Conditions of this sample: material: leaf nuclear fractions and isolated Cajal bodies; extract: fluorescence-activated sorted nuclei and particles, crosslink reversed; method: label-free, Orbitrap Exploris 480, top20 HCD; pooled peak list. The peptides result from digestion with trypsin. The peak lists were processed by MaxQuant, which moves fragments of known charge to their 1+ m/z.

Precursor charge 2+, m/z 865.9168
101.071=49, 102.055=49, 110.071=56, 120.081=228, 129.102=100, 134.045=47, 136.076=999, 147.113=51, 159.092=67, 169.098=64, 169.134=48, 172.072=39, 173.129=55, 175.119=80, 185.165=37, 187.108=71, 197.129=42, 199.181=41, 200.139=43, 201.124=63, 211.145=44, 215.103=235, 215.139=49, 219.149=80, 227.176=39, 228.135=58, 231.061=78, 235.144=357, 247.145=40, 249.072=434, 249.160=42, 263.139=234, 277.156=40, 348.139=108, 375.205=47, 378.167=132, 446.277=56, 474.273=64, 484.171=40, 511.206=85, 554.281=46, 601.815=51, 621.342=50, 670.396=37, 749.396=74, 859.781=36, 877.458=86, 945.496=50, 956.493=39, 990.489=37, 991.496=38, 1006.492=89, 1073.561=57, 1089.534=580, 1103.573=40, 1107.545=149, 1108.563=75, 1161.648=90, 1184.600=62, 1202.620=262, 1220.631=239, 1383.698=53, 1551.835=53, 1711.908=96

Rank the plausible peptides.
VFGGLFQQETIYVDD (99%)

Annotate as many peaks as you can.
101.071 -> imm Q; 102.055 -> imm E; 120.081 -> imm F; 134.045 -> y1; 136.076 -> imm Y; 187.108 -> int(VD-CO); 197.129 -> int(TI-H2O); 215.103 -> int(VD); 215.139 -> int(TI); 219.149 -> a2; 228.135 -> int(GGL); 231.061 -> y2-H2O; 235.144 -> int(YV-CO); 247.145 -> b2; 249.072 -> y2; 249.160 -> int(IY-CO); 263.139 -> int(YV); 277.156 -> int(IY); 348.139 -> y3; 375.205 -> int(FGGL); 378.167 -> int(YVD); 446.277 -> a5; 474.273 -> b5; 511.206 -> y4; 621.342 -> b6; 749.396 -> b7; 877.458 -> b8; 1006.492 -> b9; 1089.534 -> b10-H2O; 1107.545 -> b10; 1202.620 -> b11-H2O; 1220.631 -> b11; 1383.698 -> b12

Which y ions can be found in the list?
y1, y2, y3 and y4.

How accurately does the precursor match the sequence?
theoretical_mz=865.9172; error=-0.5 ppm.

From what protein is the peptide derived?
Protein TIC 62, chloroplastic (LOC104224400, A0A1U7WAS8, Nicotiana sylvestris), residues 494 to 508; number of other genes with the same peptide: 1.